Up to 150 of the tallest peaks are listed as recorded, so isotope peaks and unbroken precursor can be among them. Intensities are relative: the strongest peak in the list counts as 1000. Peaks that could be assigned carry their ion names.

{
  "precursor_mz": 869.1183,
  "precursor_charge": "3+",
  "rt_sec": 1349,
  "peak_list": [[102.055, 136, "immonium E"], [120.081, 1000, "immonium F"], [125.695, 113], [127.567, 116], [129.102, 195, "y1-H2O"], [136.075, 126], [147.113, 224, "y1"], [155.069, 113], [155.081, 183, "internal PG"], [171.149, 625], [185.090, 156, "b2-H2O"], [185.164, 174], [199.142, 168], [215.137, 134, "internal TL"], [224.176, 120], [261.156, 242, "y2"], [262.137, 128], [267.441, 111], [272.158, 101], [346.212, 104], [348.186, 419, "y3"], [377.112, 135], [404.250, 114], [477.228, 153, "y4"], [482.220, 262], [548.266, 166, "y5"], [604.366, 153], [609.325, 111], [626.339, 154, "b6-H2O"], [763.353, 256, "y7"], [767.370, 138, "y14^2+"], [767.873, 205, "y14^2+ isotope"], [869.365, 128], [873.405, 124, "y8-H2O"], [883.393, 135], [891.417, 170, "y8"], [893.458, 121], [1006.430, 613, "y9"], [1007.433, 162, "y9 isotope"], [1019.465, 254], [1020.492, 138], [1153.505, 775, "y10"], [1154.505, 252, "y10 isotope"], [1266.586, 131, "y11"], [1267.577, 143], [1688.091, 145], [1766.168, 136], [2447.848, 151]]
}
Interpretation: TTLNLTLIDSPGLLFDQSQAESNK
How sure: fairly high, 90%
Modifications: none
Molecular formula: C113H185N29O41
Mass error: +1.8 ppm
Matched intensity: 59%
Cleavages seen: 11 of 23
Protein's organism: Dictyostelium discoideum
Measured neutral mass: 2604.333 Da

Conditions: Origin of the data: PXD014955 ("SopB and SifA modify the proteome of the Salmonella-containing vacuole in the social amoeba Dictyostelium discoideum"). The study covers Dictyostelium discoideum and Salmonella enterica subsp. enterica serovar Typhimurium str. 14028S. Sample details: fraction: gel slice 3. Digestion: trypsin. The spectra come from Q Exactive, and fragmentation was by HCD.